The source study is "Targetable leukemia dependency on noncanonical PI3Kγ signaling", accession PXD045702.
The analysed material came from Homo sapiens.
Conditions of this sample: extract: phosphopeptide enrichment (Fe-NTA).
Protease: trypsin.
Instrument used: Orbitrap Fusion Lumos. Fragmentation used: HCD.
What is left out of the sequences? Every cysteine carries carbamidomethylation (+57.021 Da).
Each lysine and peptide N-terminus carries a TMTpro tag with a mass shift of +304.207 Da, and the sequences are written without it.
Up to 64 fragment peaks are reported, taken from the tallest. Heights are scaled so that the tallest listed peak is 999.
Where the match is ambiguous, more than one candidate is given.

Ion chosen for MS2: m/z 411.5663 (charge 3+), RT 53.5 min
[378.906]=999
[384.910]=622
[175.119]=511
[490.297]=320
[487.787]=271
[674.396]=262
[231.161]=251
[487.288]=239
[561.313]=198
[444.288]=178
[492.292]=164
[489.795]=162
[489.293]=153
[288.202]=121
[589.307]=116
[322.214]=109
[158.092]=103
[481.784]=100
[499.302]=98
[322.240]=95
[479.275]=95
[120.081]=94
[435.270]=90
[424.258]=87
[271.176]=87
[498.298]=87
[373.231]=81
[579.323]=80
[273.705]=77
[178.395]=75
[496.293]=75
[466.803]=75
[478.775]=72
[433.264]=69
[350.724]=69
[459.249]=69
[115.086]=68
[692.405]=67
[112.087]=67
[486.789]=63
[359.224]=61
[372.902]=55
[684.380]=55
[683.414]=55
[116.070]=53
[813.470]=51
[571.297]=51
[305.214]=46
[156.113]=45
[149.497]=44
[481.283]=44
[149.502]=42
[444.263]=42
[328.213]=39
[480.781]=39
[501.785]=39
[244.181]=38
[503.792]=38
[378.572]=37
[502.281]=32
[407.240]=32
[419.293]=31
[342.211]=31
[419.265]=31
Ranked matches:
1. RLS(ph)GFLR, very strong, 99%
Chemical formula: C46[13C]7H91N14[15N]2O15P | Matched intensity: 43% | Source protein: Ribosomal oxygenase 2 (RIOX2, Q8IUF8) | Order not shown by the fragments: L2-S3
Identified fragments:
y1 175.119
y2 288.202
y3 435.270
y4 492.292
b1(2+) 231.161
y1-NH3 158.092
y2-NH3 271.176
y5-H3PO4 561.313
y6-H3PO4 674.396
b3-H3PO4(2+) 322.214
b4-H3PO4(2+) 350.724
b5-H3PO4(2+) 424.258
precursor-H3PO4(3+) 378.906
imm. R-NH3 112.087
imm. F 120.081
whole tag 305.214